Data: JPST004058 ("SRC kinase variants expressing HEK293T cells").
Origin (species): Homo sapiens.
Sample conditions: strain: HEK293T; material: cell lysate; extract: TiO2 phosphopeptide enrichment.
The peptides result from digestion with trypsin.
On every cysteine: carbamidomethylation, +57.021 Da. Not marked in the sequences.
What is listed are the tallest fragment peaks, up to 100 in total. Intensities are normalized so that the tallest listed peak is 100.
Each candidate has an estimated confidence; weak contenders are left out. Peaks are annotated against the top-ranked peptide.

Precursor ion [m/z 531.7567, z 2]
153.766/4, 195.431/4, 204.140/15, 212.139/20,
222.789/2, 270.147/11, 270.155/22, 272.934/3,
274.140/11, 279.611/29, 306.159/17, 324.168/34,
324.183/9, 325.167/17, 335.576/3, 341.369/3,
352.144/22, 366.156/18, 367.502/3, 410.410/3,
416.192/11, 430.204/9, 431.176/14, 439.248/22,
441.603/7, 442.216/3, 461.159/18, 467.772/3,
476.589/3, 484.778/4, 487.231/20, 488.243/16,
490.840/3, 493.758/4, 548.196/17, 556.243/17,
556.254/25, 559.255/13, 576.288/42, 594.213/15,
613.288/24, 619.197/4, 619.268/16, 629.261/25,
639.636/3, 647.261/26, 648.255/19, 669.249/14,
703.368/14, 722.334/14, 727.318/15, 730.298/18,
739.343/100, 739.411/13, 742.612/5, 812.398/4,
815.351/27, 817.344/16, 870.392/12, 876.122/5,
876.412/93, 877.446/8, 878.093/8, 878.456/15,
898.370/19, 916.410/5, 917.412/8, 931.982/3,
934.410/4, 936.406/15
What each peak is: 576.29 is y5, 739.34 is y6, 876.41 is y7, 488.24 is y8^2, 324.17 is b3, 487.23 is b4, 647.26 is b5, 815.35 is b7, 916.41 is b8, 559.26 is y5-NH3, 306.16 is b3-H2O, 629.26 is b5-H2O, 898.37 is b8-H2O, 619.27 is a5, 270.15 is PAT internal, 461.16 is HYC internal
Top hit: SVHYCPATK (very strong, 99%)
Mods: only the fixed ones
Molecular formula: C46H71N13O14S
Calculated mass: 1061.4964 Da
Precursor mass error: +2.3 ppm
Intensity explained: 45%
From protein: DNA replication licensing factor MCM3 (MCM3, P25205)
Residues: 144-152